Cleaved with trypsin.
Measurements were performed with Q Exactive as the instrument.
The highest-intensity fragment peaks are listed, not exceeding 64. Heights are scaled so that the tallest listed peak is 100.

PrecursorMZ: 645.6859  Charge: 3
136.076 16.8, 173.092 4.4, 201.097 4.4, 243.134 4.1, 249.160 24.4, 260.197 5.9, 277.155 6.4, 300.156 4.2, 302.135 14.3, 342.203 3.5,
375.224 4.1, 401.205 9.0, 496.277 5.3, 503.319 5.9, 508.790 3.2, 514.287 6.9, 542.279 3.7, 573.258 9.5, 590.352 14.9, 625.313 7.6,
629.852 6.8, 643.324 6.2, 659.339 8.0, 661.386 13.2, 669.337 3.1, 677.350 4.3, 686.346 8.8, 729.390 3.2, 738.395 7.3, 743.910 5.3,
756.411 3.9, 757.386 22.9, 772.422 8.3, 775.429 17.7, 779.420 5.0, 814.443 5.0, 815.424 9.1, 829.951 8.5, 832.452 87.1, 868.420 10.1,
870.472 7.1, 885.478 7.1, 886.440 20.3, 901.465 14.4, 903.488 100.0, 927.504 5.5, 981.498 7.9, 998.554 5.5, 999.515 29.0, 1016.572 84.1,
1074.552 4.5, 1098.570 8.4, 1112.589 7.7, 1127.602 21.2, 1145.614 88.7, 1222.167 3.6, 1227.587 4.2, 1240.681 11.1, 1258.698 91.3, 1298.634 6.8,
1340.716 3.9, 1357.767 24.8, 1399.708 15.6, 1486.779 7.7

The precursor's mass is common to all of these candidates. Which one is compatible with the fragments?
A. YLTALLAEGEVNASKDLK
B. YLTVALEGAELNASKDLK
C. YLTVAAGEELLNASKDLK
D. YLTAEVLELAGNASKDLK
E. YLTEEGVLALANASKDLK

D, that is, YLTAEVLELAGNASKDLK.

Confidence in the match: 99%
Explained peaks:
y(2): 260.197
y(3): 375.224
y(4): 503.319
y(5): 590.352
y(6): 661.386
y(7): 775.429
y(8): 832.452
y(9): 903.488
y(10): 1016.572
y(10)++: 508.790
y(11): 1145.614
y(12): 1258.698
y(12)++: 629.852
y(13): 1357.767
y(14)++: 743.910
y(15)++: 779.420
y(16)++: 829.951
b(2): 277.155
b(6): 677.350
y(8)-H2O: 814.443
y(8)-NH3: 815.424
y(9)-H2O: 885.478
y(10)-H2O: 998.554
y(11)-H2O: 1127.602
y(12)-H2O: 1240.681
b(6)-H2O: 659.339
b(7)-H2O: 772.422
b(8)-H2O: 901.465
a(2): 249.160
internal TA: 173.092
internal LE: 243.134
internal AEV: 300.156
internal TAE: 302.135
internal EVL: 342.203
internal TAEV: 401.205
Y immonium: 136.076